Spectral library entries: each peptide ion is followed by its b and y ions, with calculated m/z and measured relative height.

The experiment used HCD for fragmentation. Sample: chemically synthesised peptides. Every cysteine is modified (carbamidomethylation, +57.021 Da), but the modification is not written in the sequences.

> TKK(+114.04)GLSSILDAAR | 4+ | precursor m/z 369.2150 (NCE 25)
159.100 2 y3^2
175.119 11 y1
216.614 2 y4^2
230.150 2 b2
246.156 17 y2
273.156 3 y5^2
317.193 39 y3
321.700 2 b5^2
365.216 2 b6^2
408.732 12 b7^2
432.220 100 y4
465.274 10 b8^2
472.288 1 b3
521.816 1 b9^2
545.304 17 y5
579.330 1 b10^2
642.393 7 b5
729.425 4 b6
816.457 22 b7
929.541 3 b8

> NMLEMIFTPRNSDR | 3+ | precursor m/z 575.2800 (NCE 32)
175.119 18 y1
246.091 15 b2
359.175 8 b3
372.691 4 y6^2
423.215 3 y7^2
496.749 8 y8^2
553.291 15 y9^2
618.811 39 y10^2
674.331 8 b11^2
683.333 71 y11^2
739.875 100 y12^2
805.395 4 y13^2

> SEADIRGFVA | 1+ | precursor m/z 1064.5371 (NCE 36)
189.123 3 y2
217.082 27 b2
288.119 10 b3
403.146 32 b4
516.230 4 b5
549.314 8 y5
662.398 100 y6
672.331 9 b6
876.421 3 b8
975.489 4 b9

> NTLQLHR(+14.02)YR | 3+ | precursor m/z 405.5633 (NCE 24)
175.119 2 y1
216.098 9 b2
254.653 2 y3^2
323.183 6 y4^2
379.725 15 y5^2
443.754 55 y6^2
500.296 100 y7^2
550.820 37 y8^2

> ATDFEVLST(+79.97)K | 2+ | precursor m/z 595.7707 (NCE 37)
147.113 100 y1
173.092 55 b2
288.119 37 b3
328.127 15 y2
415.159 19 y3
528.243 45 y4
627.311 44 y5
756.354 18 y6
903.422 31 y7
1018.449 23 y8

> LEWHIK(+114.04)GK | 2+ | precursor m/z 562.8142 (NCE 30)
147.113 9 y1
204.134 21 y2
243.134 31 b2
348.711 24 y5^2
429.213 7 b3
441.751 100 y6^2
446.272 55 y3
506.272 27 y7^2
559.356 62 y4
566.272 22 b4
679.356 19 b5
696.415 72 y5
882.494 58 y6
921.494 9 b6
978.516 2 b7
1011.537 11 y7

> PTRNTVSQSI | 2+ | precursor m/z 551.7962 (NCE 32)
132.102 33 y1
199.108 3 b2
219.134 74 y2
285.653 21 b5^2
335.188 19 b6^2
347.193 5 y3
355.209 7 b3
378.704 21 b7^2
434.225 19 y4
442.733 31 b8^2
469.252 7 b4
486.249 22 b9^2
570.299 37 b5
634.341 2 y6
669.368 100 b6
756.400 64 b7
884.458 78 b8
904.485 5 y8
971.490 21 b9
1005.532 10 y9

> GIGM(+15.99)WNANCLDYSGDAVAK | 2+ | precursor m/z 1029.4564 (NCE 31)
147.113 28 y1
171.113 7 b2
218.150 71 y2
228.134 61 b3
317.218 28 y3
375.170 28 b4
388.255 52 y4
503.282 8 y5
560.304 40 y6
561.249 8 b5
647.336 76 y7
746.329 15 b7
810.399 100 y8
842.375 6 y15^2
925.426 80 y9
1038.510 55 y10
1133.487 7 b10
1198.541 79 y11
1248.514 8 b11
1312.584 100 y12
1383.621 83 y13
1497.664 64 y14
1683.743 21 y15

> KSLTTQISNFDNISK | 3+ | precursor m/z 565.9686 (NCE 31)
147.113 8 y1
216.134 6 b2
234.145 24 y2
329.218 6 b3
330.190 6 b6^2
347.229 8 y3
362.187 5 y6^2
386.732 2 b7^2
419.209 2 y7^2
430.266 15 b4
461.272 19 y4
462.725 2 y8^2
531.314 16 b5
560.803 2 b10^2
576.299 39 y5
659.372 100 b6
723.367 46 y6
772.456 26 b7
837.410 53 y7
859.488 5 b8
924.442 82 y8
973.531 5 b9
1037.526 14 y9
1349.670 1 b12

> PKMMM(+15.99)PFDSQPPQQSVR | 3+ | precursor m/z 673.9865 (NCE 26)
175.119 3 y1
226.155 2 b2
357.698 5 y6^2
361.219 2 y3
406.225 100 y7^2
489.278 2 y4
497.713 12 b8^2
541.229 7 b9^2
605.259 19 b10^2
617.337 2 y5
635.271 8 b5
653.785 2 b11^2
693.344 2 y12^2
714.389 22 y6
811.442 88 y7
879.393 3 b7
994.419 6 b8
1026.533 2 y9
1081.452 4 b9
1209.510 19 b10

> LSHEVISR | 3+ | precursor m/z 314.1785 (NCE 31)
175.119 42 y1
201.123 7 b2
262.151 45 y2
338.182 11 b3
340.192 2 b6^2
370.706 43 y6^2
375.235 34 y3
414.222 21 y7^2
467.225 11 b4
474.303 48 y4
566.293 3 b5
603.346 100 y5